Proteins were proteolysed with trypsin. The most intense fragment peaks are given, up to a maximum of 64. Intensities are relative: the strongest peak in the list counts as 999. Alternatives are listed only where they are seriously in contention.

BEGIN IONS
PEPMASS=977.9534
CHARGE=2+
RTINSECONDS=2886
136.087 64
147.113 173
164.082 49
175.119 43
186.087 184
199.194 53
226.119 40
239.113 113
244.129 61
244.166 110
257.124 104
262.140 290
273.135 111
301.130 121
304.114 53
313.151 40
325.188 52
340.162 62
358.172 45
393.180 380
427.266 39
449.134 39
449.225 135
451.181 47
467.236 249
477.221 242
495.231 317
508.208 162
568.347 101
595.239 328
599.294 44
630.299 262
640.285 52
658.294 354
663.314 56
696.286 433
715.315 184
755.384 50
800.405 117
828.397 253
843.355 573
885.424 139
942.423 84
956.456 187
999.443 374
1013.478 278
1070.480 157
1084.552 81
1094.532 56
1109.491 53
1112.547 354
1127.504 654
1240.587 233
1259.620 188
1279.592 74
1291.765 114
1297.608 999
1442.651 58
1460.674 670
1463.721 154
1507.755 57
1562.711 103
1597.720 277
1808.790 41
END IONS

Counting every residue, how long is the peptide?
Residues: 19.

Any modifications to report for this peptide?
None.

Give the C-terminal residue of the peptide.
Residue: lysine (K).

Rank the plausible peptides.
#1 ANATHYGLGAGVFTSDMDK (prob. 99%)

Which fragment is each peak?
147.113  y1
186.087  b2
239.113  b3-18
244.129  y2-18
257.124  b3
262.140  y2
273.135  internal HY-28
301.130  internal HY
304.114  internal TSD
340.162  b4-18
358.172  b4
393.180  y3
449.134  internal SDMD
451.181  internal FTSD
467.236  a5
477.221  b5-18
495.231  b5
508.208  y4
595.239  y5
630.299  a6
640.285  b6-18
658.294  b6
696.286  y6
715.315  b7
800.405  a8
828.397  b8
843.355  y7
885.424  b9
942.423  y8
956.456  b10
999.443  y9
1013.478  b11
1070.480  y10
1084.552  a12
1094.532  b12-18
1109.491  y11-18
1112.547  b12
1127.504  y11
1240.587  y12
1259.620  b13
1279.592  y13-18
1297.608  y13
1442.651  y14-18
1460.674  y14
1562.711  b16
1597.720  y15
1808.790  b18

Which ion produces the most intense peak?
mz=1297.608; ion=y13; description=the last 13 residues (GLGAGVFTSDMDK), charge 1+

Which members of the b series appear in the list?
b2, b3, b4, b5, b6, b7, b8, b9, b10, b11, b12, b13, b16 and b18.